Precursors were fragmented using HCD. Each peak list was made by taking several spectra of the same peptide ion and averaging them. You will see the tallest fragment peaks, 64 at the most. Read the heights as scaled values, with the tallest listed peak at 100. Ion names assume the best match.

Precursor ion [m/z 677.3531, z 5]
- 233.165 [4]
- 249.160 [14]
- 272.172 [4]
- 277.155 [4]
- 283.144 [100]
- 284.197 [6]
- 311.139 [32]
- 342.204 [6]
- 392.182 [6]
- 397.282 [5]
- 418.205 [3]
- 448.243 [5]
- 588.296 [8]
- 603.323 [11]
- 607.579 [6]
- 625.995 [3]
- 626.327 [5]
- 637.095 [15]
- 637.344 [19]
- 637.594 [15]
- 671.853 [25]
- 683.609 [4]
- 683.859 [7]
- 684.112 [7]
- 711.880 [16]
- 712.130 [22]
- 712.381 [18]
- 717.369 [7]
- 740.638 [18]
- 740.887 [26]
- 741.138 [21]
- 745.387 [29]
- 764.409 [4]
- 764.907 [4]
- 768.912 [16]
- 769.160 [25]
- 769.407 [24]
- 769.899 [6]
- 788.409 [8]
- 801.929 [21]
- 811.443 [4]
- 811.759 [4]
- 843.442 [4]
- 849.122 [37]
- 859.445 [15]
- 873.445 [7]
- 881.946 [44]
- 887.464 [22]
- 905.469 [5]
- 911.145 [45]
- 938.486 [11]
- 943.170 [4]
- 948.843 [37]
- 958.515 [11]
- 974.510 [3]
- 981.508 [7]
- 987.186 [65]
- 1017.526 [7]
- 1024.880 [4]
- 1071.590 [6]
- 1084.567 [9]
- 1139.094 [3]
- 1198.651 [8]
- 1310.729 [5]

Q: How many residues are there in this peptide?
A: 28 residues long.

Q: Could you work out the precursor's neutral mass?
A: Take the m/z, subtract 1.00728, multiply what remains by 5, and you get 3381.729 Da.

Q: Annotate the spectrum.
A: 272.172 is y2 +PR, 603.323 is y10(2+), 671.853 is y11(2+) +H, 448.243 is y11(3+), 745.387 is y12(2+) +F, 801.929 is y13(2+) +L, 881.946 is y14(2+) +C(cam), 588.296 is y14(3+), 938.486 is y15(2+) +I, 625.995 is y15(3+), 1017.526 is y17(2+) +SA, 849.122 is y21(3+), 887.464 is y22(3+) +D, 911.145 is y23(3+) +A, 948.843 is y24(3+) +L, 987.186 is y25(3+) +D, 1024.880 is y26(3+) +L, 311.139 is b2 +FY, 283.144 is a2, 249.160 is internal YL-CO, 277.155 is internal YL, 342.204 is internal LDL, 392.182 is internal YLD, 626.327 is y15(3+) isotope

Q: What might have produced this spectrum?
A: {"FYLDLADLRLESAIC(cam)LFHQRFSTNTVPR": "99%"}

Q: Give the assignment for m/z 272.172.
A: What appears at m/z 272.172 is y2, namely the last 2 residues (PR), charge 1+.

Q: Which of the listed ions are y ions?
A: y2, y10, y11, y12, y13, y14, y15, y17, y21, y22, y23, y24, y25 and y26.

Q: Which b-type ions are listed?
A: b2.